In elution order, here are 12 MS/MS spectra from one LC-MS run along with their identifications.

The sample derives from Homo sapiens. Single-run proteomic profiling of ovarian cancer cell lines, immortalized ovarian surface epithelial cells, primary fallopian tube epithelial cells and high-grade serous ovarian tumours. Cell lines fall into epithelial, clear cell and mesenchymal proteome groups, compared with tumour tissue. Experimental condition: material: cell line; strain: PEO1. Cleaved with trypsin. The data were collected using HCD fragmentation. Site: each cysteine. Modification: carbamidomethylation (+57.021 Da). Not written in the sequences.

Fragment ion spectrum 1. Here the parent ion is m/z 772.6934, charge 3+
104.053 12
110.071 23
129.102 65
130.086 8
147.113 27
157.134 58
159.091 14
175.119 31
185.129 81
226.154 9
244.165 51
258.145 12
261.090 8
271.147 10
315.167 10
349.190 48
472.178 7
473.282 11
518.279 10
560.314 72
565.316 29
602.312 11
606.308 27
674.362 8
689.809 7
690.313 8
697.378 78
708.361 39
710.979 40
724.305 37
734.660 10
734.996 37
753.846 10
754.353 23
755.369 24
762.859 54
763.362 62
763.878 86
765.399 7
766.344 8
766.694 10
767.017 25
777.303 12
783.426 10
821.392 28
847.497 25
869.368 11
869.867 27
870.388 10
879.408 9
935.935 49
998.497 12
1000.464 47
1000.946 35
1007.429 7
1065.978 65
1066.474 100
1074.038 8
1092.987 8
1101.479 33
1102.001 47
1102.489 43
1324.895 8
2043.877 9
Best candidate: IAMENDDGRTEEEKHSAVQR isolated at M+1
Estimated probability: 90%
Mods: none
Share of listed intensity explained: 51%
Source protein: Ataxin-2-like protein (ATXN2L, Q8WWM7)
Neutral mass: 2315.058 Da (M+1 peak)
Order not fixed by the main ion series: N5-D6, G8-K14, A17-Q19
Marked peaks: Imm-M at 104.053, Imm-H at 110.071, a2+ at 157.134, y1+ at 175.119, b2+ at 185.129, internal EK at 258.145, internal ME at 261.090, y6++ at 349.190, y4+ at 473.282, y5+ at 560.314, y6+ at 697.378, y13-NH3++ at 755.369, y13++ at 763.878, prec-NH3+++ at 766.694, y14++ at 821.392, b15-H2O++ at 869.368, b15-NH3++ at 869.867, y15-NH3++ at 870.388, y16++ at 935.935, y17++ at 1000.464, y18++ at 1065.978, y18++ isotope at 1066.474, y19-NH3++ at 1092.987, y19++ at 1101.479

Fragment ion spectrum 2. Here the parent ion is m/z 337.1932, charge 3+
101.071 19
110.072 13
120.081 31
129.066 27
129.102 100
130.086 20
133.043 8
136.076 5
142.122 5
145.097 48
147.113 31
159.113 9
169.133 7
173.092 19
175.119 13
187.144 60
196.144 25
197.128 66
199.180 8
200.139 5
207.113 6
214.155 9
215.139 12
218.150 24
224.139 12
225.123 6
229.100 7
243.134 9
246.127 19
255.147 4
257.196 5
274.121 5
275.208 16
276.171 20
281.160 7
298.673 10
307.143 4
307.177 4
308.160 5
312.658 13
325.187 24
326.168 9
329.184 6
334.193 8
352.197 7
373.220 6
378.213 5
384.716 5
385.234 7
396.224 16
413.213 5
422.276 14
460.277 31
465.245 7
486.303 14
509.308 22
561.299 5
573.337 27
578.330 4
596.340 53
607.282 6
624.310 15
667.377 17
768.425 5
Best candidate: QITASSFKK
Estimated probability: 99%
Mods: none
Share of listed intensity explained: 42%
Source protein: Coagulation factor V (F5, P12259)
Neutral mass: 1008.558 Da
Order not fixed by the main ion series: Q1-I2
Marked peaks: a1+ at 101.071, Imm-F at 120.081, y1-H2O+ at 129.102, y1-NH3+ at 130.086, y1+ at 147.113, a2+ at 214.155, b2-H2O+ at 224.139, b2-NH3+ at 225.123, y2-H2O+ at 257.196, y2+ at 275.208, y5++ at 298.673, b3-H2O+ at 325.187, b3-NH3+ at 326.168, y6++ at 334.193, y7++ at 384.716, b4-H2O+ at 396.224, y3+ at 422.276, y4+ at 509.308, y5-H2O+ at 578.330, y5+ at 596.340, y6+ at 667.377, y7+ at 768.425

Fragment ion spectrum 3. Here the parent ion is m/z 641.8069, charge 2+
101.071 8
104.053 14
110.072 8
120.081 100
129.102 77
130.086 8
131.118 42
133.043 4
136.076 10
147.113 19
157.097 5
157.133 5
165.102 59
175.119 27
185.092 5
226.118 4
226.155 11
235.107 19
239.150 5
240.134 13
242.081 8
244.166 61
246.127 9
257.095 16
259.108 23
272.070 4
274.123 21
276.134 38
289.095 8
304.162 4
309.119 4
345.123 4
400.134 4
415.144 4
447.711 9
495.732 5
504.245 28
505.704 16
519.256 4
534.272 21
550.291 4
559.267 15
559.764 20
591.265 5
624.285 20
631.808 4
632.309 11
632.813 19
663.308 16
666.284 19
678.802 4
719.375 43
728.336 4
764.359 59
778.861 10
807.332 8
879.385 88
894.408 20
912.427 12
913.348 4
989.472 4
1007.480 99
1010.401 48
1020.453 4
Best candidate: FQKDTEMVER
Estimated probability: 99%
Mods: none
Share of listed intensity explained: 45%
Source protein: Dedicator of cytokinesis protein 7 (DOCK7, Q96N67)
Neutral mass: 1281.599 Da
Order not fixed by the main ion series: F1-Q2, M7-V8
Marked peaks: Imm-Q at 101.071, Imm-M at 104.053, Imm-F at 120.081, y1+ at 175.119, b2-NH3+ at 259.108, b2+ at 276.134, y2+ at 304.162, y8-NH3++ at 495.732, y8++ at 504.245, b4+ at 519.256, y4+ at 534.272, y9-H2O++ at 559.267, y9-NH3++ at 559.764, y5+ at 663.308, y6+ at 764.359, y7+ at 879.385, y8-H2O+ at 989.472, y8+ at 1007.480

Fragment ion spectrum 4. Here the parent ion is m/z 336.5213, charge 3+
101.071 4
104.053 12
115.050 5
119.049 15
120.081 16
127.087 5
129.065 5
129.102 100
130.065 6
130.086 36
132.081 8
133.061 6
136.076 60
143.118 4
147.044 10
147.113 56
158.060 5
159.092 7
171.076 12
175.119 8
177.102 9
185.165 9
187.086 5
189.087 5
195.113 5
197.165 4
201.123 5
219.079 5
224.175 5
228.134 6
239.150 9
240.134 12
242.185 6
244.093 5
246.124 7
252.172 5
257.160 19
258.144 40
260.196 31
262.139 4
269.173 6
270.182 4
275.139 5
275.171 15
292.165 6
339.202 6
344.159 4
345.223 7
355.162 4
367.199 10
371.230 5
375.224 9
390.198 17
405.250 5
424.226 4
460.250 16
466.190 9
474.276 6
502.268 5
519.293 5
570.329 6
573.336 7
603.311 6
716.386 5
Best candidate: YKLNVDQK
Estimated probability: 99%
Mods: none
Share of listed intensity explained: 52%
Neutral mass: 1006.542 Da
Order not fixed by the main ion series: Y1-K2
Marked peaks: Imm-Q at 101.071, y1-H2O+ at 129.102, y1-NH3+ at 130.086, Imm-Y at 136.076, y1+ at 147.113, y2-H2O+ at 257.160, y2-NH3+ at 258.144, b2-NH3+ at 275.139, y2+ at 275.171, b2+ at 292.165, b6++ at 367.199, y3+ at 390.198, b3+ at 405.250, b4-NH3+ at 502.268, b4+ at 519.293, y5+ at 603.311

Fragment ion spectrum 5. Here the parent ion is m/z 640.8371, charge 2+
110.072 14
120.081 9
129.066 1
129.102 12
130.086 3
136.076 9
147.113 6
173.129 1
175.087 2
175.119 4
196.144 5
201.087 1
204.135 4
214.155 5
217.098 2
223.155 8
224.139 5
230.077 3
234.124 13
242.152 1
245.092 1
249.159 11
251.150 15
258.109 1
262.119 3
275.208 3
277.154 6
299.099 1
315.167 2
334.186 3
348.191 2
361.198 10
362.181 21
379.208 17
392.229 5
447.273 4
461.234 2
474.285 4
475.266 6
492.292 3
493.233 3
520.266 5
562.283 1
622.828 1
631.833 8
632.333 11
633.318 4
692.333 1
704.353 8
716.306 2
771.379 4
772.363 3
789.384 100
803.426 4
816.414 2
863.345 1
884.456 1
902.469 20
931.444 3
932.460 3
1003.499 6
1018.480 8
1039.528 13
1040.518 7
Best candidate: QIHLPAQSGSSR
Estimated probability: 99%
Mods: none
Share of listed intensity explained: 62%
Source protein: Mitochondrial tRNA methylthiotransferase CDK5RAP1 (CDK5RAP1, Q96SZ6)
Neutral mass: 1279.660 Da
Order not fixed by the main ion series: Q1-I2, A6-Q7, S8-S11
Marked peaks: Imm-H at 110.072, y1+ at 175.119, a2+ at 214.155, internal IH-CO at 223.155, b2-H2O+ at 224.139, b2+ at 242.152, internal IH at 251.150, b3-H2O+ at 361.198, b3-NH3+ at 362.181, b3+ at 379.208, b4-H2O+ at 474.285, b4-NH3+ at 475.266, b4+ at 492.292, y5+ at 493.233, y10++ at 520.266, prec-H2O++ at 631.833, prec-H2O++ isotope at 632.333, y7+ at 692.333, y8-H2O+ at 771.379, y8-NH3+ at 772.363, y8+ at 789.384, y9-H2O+ at 884.456, y9+ at 902.469, y10+ at 1039.528

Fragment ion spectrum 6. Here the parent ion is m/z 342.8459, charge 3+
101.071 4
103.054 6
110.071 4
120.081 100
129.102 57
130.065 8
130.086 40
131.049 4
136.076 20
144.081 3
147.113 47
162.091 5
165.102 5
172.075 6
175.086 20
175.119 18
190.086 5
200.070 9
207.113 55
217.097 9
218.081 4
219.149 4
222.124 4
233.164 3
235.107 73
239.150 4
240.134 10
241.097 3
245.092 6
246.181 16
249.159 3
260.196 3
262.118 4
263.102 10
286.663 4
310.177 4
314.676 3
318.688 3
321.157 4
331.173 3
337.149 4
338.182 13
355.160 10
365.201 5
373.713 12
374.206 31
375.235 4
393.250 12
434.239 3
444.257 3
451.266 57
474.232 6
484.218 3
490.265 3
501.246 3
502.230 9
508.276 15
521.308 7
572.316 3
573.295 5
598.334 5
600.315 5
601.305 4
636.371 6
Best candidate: DFQKDFVK
Estimated probability: 99%
Mods: none
Share of listed intensity explained: 55%
Source protein: General transcription factor II-I (GTF2I, P78347)
Neutral mass: 1025.516 Da
Order not fixed by the main ion series: D1-F2
Marked peaks: Imm-Q at 101.071, Imm-F at 120.081, y1-H2O+ at 129.102, y1-NH3+ at 130.086, y1+ at 147.113, a2+ at 235.107, b2-H2O+ at 245.092, y2+ at 246.181, b2+ at 263.102, y5-NH3++ at 310.177, y5++ at 318.688, y6-H2O++ at 373.713, y6-NH3++ at 374.206, y3+ at 393.250, y4-H2O+ at 490.265, b4-H2O+ at 501.246, b4-NH3+ at 502.230, y4+ at 508.276, y5+ at 636.371

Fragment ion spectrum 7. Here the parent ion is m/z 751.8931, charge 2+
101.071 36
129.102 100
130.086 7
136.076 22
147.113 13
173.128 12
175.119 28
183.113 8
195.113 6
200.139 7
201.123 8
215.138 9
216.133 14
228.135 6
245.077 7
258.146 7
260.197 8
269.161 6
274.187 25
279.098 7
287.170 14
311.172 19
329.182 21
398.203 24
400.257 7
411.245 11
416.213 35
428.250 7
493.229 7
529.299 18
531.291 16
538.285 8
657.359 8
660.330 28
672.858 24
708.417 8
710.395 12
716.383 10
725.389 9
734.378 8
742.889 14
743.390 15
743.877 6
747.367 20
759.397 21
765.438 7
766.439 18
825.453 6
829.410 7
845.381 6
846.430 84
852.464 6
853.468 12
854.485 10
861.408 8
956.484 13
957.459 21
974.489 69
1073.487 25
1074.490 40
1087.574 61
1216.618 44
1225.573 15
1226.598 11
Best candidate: ASKELQSVEQEVR
Estimated probability: 99%
Mods: none
Share of listed intensity explained: 57%
Source protein: FAST kinase domain-containing protein 4 (TBRG4, Q969Z0)
Neutral mass: 1501.772 Da
Order not fixed by the main ion series: A1-S2, Q10-E11
Marked peaks: Imm-Q at 101.071, y1+ at 175.119, internal SK at 216.133, internal KE at 258.146, b3-H2O+ at 269.161, y2+ at 274.187, b3+ at 287.170, b6++ at 329.182, b4-H2O+ at 398.203, b4+ at 416.213, internal LQSV at 428.250, b5+ at 529.299, y4+ at 531.291, b6+ at 657.359, y5+ at 660.330, y11++ at 672.858, prec-H2O++ at 742.889, prec-H2O++ isotope at 743.390, y6+ at 759.397, b8-H2O+ at 825.453, y7-NH3+ at 829.410, y7+ at 846.430, y8-H2O+ at 956.484, y8-NH3+ at 957.459, y8+ at 974.489, y9+ at 1087.574, y10+ at 1216.618

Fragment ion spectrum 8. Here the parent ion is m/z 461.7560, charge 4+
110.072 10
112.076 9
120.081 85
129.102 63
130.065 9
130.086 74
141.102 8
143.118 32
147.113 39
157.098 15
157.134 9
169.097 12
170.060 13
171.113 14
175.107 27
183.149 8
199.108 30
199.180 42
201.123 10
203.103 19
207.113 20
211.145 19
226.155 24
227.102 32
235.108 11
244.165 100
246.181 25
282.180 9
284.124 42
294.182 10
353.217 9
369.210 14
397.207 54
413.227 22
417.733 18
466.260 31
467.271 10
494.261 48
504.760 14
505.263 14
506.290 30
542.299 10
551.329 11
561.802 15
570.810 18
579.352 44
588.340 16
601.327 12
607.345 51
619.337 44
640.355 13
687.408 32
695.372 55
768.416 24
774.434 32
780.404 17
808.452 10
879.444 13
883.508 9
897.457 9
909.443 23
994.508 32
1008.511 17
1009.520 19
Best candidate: LPEGPLPEGAGFKGHLPK
Estimated probability: 99%
Mods: none
Share of listed intensity explained: 51%
Source protein: Protein AHNAK2 (AHNAK2, Q8IVF2)
Neutral mass: 1842.995 Da
Order not fixed by the main ion series: L1-P2, E3-G4, G9-A10, G11-K13, G14-L16
Marked peaks: Imm-H at 110.072, Imm-F at 120.081, y1-H2O+ at 129.102, y1-NH3+ at 130.086, y1+ at 147.113, a2+ at 183.149, b2+ at 211.145, y2-H2O+ at 226.155, y2+ at 244.165, internal PEG at 284.124, a4+ at 369.210, b4+ at 397.207, y12+++ at 413.227, b5+ at 494.261, y10++ at 506.290, y5+ at 551.329, y11-H2O++ at 561.802, y11++ at 570.810, a6+ at 579.352, b6+ at 607.345, y12++ at 619.337, y8+ at 883.508

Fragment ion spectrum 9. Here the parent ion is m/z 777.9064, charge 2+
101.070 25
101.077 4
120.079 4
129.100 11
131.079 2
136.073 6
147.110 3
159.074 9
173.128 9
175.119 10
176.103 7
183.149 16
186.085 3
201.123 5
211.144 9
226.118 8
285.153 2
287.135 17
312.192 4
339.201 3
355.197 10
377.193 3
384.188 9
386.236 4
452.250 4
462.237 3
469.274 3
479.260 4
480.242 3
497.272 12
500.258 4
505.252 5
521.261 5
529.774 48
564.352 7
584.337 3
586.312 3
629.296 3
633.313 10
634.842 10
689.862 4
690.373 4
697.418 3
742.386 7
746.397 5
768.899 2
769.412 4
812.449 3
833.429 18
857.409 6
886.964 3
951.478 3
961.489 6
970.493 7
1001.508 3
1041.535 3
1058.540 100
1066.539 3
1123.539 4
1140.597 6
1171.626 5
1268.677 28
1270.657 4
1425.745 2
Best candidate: TGQPLPQSIQQAMR
Estimated probability: 99%
Mods: none
Share of listed intensity explained: 73%
Neutral mass: 1553.798 Da
Order not fixed by the main ion series: T1-G2, A12-M13
Marked peaks: Imm-Q at 101.070, a2+ at 131.079, b2+ at 159.074, internal SI-CO at 173.128, y1+ at 175.119, internal PL-CO at 183.149, internal SI at 201.123, internal PL at 211.144, internal QP at 226.118, b3+ at 287.135, internal QPL at 339.201, y3+ at 377.193, b4+ at 384.188, a5+ at 469.274, b5-H2O+ at 479.260, b5-NH3+ at 480.242, b5+ at 497.272, y4+ at 505.252, y9-NH3++ at 521.261, y9++ at 529.774, y10++ at 586.312, y5+ at 633.313, y11++ at 634.842, y12-H2O++ at 689.862, y6+ at 746.397, prec-H2O++ at 768.899, y7+ at 833.429, y8+ at 961.489, y9+ at 1058.540, y10+ at 1171.626, y11+ at 1268.677

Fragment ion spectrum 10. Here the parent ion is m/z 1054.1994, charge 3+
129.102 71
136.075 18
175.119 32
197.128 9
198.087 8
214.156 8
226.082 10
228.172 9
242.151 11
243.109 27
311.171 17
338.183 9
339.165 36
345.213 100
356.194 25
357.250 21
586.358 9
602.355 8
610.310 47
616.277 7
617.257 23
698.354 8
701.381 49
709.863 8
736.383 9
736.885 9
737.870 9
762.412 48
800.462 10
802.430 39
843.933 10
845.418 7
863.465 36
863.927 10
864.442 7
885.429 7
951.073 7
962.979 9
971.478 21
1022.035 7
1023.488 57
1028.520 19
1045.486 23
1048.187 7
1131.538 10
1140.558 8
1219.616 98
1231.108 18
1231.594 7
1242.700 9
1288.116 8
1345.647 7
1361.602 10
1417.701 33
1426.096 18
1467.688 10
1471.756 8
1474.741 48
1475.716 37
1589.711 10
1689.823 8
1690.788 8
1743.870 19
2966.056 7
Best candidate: KVSGTLDTPEKTVDSQGPTPVCTPTFLER
Estimated probability: 99%
Mods: only the fixed ones
Share of listed intensity explained: 53%
Source protein: MKI67 FHA domain-interacting nucleolar phosphoprotein (NIFK, Q9BYG3)
Neutral mass: 3159.576 Da
Order not fixed by the main ion series: K1-V2, S3-L6, K11-D14, S15-Q16, P18-T19, P20-V21, P24-E28
Marked peaks: y1+ at 175.119, internal PV at 197.128, b2+ at 228.172, b6+ at 586.358, y10++ at 610.310, b7+ at 701.381, b14++ at 736.383, b14++ isotope at 736.885, y13++ at 737.870, y6+ at 762.412, b8+ at 802.430, b16++ at 843.933, y15++ at 845.418, y7+ at 863.465, b17-NH3++ at 863.927, b19-NH3++ at 962.979, b19++ at 971.478, y8+ at 1023.488, b10+ at 1028.520, prec-H2O+++ at 1048.187, y20++ at 1131.538, b22-H2O++ at 1140.558, y10+ at 1219.616, y23++ at 1288.116, y12+ at 1417.701, b14+ at 1471.756, y13+ at 1474.741, y15+ at 1689.823, b17+ at 1743.870

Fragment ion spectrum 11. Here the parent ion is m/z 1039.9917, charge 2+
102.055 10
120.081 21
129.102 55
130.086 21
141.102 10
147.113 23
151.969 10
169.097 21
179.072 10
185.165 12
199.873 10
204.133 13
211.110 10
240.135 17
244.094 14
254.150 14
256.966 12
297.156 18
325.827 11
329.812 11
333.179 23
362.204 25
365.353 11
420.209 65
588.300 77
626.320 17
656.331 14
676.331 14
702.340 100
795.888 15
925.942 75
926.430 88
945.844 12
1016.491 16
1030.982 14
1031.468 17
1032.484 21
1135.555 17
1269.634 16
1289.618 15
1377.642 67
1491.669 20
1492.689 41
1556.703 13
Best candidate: LDFNPDRYLQDNPASGEK
Estimated probability: 90%
Mods: none
Share of listed intensity explained: 61%
Source protein: Lanosterol 14-alpha demethylase (CYP51A1, Q16850)
Neutral mass: 2077.969 Da
Order not fixed by the main ion series: L1-D2, F3-P5, D6-D11, P13-A14, G16-E17
Marked peaks: Imm-E at 102.055, Imm-F at 120.081, y1-H2O+ at 129.102, y1-NH3+ at 130.086, internal PA-CO at 141.102, y1+ at 147.113, internal PA at 169.097, b2-H2O+ at 211.110, internal QD at 244.094, y3+ at 333.179, y4+ at 420.209, y6+ at 588.300, y7+ at 702.340, y16++ at 925.942, prec-H2O++ at 1030.982, prec-NH3++ at 1031.468, b11+ at 1377.642, b12+ at 1491.669, y13+ at 1492.689

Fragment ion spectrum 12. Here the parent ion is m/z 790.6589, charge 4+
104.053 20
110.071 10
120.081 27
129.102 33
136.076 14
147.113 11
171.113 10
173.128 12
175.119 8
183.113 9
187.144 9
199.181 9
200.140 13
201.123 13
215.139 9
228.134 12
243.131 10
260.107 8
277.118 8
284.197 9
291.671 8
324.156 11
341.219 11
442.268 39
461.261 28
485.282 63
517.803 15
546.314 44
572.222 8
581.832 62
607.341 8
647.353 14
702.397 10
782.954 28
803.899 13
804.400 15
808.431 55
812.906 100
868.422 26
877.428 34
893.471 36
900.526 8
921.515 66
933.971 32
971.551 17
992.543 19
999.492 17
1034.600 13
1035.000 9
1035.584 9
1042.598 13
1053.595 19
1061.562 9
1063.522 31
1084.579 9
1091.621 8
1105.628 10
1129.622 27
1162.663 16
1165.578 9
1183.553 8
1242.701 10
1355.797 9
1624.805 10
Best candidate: RSLQPPELIGAMLEPTDEEPKEEKPPTK
Estimated probability: 90%
Mods: none
Share of listed intensity explained: 71%
Source protein: X antigen family member 2 (XAGE2, Q96GT9)
Neutral mass: 3158.606 Da
Order not fixed by the main ion series: R1-Q4, P6-E7, P15-E19, P20-K24, P25-T27
Marked peaks: Imm-M at 104.053, y1-H2O+ at 129.102, y1+ at 147.113, internal IG at 171.113, internal SL-CO at 173.128, internal SL-H2O at 183.113, internal SL at 201.123, internal GAM at 260.107, internal LIG at 284.197, b5++ at 291.671, internal PPE at 324.156, y4+ at 442.268, b8++ at 461.261, b4+ at 485.282, b9++ at 517.803, b10++ at 546.314, internal PTDEE at 572.222, b11++ at 581.832, internal PPELIG at 607.341, b12++ at 647.353, y14-H2O++ at 803.899, y14-NH3++ at 804.400, b7+ at 808.431, y14++ at 812.906, y15-H2O++ at 868.422, y15++ at 877.428, b8+ at 921.515, y16++ at 933.971, y17++ at 999.492, b9+ at 1034.600, y18++ at 1035.000, y9-H2O+ at 1035.584, y9+ at 1053.595, y19++ at 1063.522, b10+ at 1091.621, b11+ at 1162.663, y14+ at 1624.805